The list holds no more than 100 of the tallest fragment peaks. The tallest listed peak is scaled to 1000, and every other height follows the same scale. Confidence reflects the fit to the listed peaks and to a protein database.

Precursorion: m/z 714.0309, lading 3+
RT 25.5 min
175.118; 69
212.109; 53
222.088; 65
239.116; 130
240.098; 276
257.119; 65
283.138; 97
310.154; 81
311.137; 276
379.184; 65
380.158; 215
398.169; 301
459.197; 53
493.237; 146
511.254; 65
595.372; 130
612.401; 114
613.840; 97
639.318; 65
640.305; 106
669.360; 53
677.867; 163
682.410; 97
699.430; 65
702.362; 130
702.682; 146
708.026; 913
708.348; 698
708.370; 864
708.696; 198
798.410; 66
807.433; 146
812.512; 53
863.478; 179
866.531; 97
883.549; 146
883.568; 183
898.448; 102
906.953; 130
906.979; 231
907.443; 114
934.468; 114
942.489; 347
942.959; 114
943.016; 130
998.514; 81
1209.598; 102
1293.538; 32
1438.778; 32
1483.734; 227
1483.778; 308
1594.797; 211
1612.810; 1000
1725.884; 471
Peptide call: QQASLEEQNNDALSPAIRR (confidence 0.99)
Theoretical neutral mass: 2139.0669 Da
Precursor error: +1.9 ppm
Explained intensity: 64%
Cleavages seen: 12 of 18
Source protein: Dihydrolipoyllysine-residue succinyltransferase component of 2-oxoglutarate dehydrogenase complex (sucB, P0AFG7)
Protein's organism: Escherichia coli
Measured neutral mass: 2139.071 Da
Order taken from the database: N9-D11, P15-R18
Annotation: 175.118 is y1 | 239.116 is b2-H2O | 240.098 is b2-NH3 | 257.119 is b2 | 310.154 is b3-H2O | 311.137 is b3-NH3 | 398.169 is b4-NH3 | 511.254 is b5-NH3 | 595.372 is y5-NH3 | 612.401 is y5 | 613.840 is y11++ | 639.318 is b6-H2O | 640.305 is b6-NH3 | 669.360 is y12-NH3++ | 677.867 is y12++ | 682.410 is y6-NH3 | 699.430 is y6 | 708.026 is precursor-H2O+++ | 708.348 is precursor-NH3+++ | 812.512 is y7 | 866.531 is y8-NH3 | 883.549 is y8 | 898.448 is y16-NH3++ | 906.953 is y16++ | 942.489 is y17++ | 1483.778 is y13 | 1594.797 is y14-H2O | 1612.810 is y14 | 1725.884 is y15

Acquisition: Protein cleavage by trypsin. Data acquired on TripleTOF 5600.